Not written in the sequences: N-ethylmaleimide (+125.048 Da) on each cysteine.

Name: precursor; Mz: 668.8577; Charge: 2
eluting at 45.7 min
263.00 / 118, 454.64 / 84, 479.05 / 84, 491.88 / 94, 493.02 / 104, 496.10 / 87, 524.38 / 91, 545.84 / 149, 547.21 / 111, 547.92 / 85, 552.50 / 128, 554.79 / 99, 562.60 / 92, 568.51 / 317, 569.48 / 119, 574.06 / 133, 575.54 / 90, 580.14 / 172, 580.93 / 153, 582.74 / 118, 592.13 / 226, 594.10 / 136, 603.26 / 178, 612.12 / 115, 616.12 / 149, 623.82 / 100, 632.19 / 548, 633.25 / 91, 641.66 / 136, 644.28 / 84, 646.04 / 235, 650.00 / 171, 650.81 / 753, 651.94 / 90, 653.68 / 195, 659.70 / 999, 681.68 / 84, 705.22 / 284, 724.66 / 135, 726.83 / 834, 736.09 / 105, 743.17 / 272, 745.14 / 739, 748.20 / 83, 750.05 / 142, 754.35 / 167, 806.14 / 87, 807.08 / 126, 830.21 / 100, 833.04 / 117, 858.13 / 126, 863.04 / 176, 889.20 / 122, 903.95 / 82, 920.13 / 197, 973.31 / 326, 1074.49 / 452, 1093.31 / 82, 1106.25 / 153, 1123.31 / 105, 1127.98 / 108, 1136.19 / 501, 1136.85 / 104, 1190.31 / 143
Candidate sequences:
* YVTDIIGQNSVK, 0.99
Elemental formula: C59H97N15O20; Theoretical neutral mass: 1335.7034 Da; Mass error: -1.9 ppm; Backbone bonds with an ion: 6 of 11; Observed mass: 1335.701 Da
Peak assignments:
y6 632.19
y7 745.14
y9 973.31
y10 1074.49
b2 263.00
b4 479.05
b5 592.13
b6 705.22
b11 1190.31
b5-H2O 574.06
p-H2O(2+) 659.70
y6+i 633.25

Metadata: For digestion, trypsin was used. The peptide ions were fragmented by CID; the mass spectrometer was Orbitrap Fusion Lumos. Fragment m/z values are accurate only to about 0.5.